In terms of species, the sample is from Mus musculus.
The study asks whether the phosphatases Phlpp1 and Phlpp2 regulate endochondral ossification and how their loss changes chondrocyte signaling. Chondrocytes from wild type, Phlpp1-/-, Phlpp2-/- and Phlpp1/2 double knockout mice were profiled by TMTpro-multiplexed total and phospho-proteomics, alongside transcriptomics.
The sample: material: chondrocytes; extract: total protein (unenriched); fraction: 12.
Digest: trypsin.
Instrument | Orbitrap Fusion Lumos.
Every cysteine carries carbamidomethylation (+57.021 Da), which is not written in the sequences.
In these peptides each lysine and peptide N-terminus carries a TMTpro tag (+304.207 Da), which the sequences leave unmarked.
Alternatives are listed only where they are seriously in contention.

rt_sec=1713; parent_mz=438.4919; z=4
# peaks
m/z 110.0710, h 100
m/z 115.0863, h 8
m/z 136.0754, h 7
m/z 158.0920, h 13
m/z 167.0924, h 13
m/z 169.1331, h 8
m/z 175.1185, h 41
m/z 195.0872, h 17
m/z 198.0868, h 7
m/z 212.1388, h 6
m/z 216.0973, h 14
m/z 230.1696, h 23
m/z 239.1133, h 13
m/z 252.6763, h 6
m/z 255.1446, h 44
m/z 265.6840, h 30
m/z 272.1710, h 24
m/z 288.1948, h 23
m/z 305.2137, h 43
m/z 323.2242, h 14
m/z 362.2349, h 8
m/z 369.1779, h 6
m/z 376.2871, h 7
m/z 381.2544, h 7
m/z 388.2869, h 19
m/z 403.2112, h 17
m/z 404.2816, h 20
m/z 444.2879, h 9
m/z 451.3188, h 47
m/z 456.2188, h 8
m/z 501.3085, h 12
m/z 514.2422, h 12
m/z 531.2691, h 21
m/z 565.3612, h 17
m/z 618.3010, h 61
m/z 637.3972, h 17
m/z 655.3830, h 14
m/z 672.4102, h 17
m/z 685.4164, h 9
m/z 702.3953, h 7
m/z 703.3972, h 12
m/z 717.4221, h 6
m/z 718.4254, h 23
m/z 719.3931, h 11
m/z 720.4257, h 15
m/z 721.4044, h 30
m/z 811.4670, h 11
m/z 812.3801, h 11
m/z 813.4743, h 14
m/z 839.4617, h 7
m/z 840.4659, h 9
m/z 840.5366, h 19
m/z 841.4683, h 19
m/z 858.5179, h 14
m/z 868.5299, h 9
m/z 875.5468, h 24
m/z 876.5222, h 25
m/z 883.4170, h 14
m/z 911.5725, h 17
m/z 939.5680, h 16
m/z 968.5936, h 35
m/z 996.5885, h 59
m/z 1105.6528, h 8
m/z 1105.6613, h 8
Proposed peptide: GRPGPVAGHSQMPR
Assignment confidence: 99%
Precursor mass error: +0.2 ppm
Explained intensity: 55%
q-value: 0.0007
Species: Mus musculus
Measured neutral mass: 1749.938 Da
Peak identities: y_1 (175.1185); y_2 (272.1710); y_3 (403.2112); y_4 (531.2691); y_5 (618.3010); y_7 (812.3801); y_8 (883.4170); b_1 (362.2349); b_4 (672.4102); b_6 (868.5299); b_7 (939.5680); b_8 (996.5885); y_1-NH3 (158.0920); y_2-NH3 (255.1446); y_4-NH3 (514.2422); y_6-H2O^2 (369.1779); b_2-NH3 (501.3085); b_4-NH3 (655.3830); a_6 (840.5366); a_7 (911.5725); a_8 (968.5936); GH-CO internal (167.0924); GH internal (195.0872); SQ-H2O internal (198.0868); SQ internal (216.0973); imm(H) (110.0710); tag ion (305.2137)